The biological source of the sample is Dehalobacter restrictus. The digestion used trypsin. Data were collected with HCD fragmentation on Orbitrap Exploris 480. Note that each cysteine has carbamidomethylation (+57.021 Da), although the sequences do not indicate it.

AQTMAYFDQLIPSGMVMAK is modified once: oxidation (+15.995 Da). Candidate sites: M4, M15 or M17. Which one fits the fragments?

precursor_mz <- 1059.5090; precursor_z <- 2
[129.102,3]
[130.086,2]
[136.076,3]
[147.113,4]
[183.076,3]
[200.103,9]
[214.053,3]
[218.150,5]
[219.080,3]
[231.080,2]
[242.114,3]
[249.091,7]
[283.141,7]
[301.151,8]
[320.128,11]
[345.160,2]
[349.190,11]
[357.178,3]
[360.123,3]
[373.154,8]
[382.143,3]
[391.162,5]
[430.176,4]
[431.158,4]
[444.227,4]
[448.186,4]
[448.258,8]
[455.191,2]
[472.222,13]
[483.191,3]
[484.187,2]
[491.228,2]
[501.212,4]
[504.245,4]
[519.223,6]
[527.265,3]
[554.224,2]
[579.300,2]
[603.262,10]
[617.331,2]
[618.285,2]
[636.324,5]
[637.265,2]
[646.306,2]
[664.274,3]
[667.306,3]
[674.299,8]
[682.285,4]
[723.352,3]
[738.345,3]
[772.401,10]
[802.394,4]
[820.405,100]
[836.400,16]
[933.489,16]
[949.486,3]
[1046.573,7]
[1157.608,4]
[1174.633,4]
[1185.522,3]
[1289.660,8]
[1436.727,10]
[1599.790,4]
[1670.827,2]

M4 is the site: AQTM[Oxidation]AYFDQLIPSGMVMAK. M4, not M15, is consistent with y8+ at 820.405, y9+ at 933.489 and y13+ at 1436.727. Evidence: y3+ at 349.190, y8+ at 820.405 and y9+ at 933.489. Fits M4. Does not fit M17.

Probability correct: 0.99
Fragment assignments: y1+ at 147.113, y2+ at 218.150, y3+ at 349.190, y4+ at 448.258, y5+ at 579.300, y6+ at 636.324, y7+ at 723.352, y8+ at 820.405, y9+ at 933.489, y10+ at 1046.573, y11+ at 1174.633, y12+ at 1289.660, y13+ at 1436.727, y14+ at 1599.790, y15+ at 1670.827, b2+ at 200.103, b3+ at 301.151, b4+ at 448.186, b5+ at 519.223, b6+ at 682.285, b10+ at 1185.522, y1-H2O+ at 129.102, y1-NH3+ at 130.086, y8-H2O+ at 802.394, y11-NH3+ at 1157.608, b2-NH3+ at 183.076, b3-H2O+ at 283.141, b4-H2O+ at 430.176, b4-NH3+ at 431.158, b5-H2O+ at 501.212, b6-CH4SO+ at 618.285, b6-H2O+ at 664.274, a5+ at 491.228, internal M[Oxidation]A at 219.080, internal TM[Oxidation]-H2O at 231.080, internal PSG at 242.114, internal TM[Oxidation] at 249.091, internal TM[Oxidation]A at 320.128, internal DQL at 357.178, internal PSGM at 373.154, internal M[Oxidation]AY at 382.143, internal FDQ at 391.162, internal PSGMV at 472.222, internal TM[Oxidation]AY at 483.191, internal FDQL at 504.245, internal YFDQ at 554.224, internal PSGMVM at 603.262, immonium Y at 136.076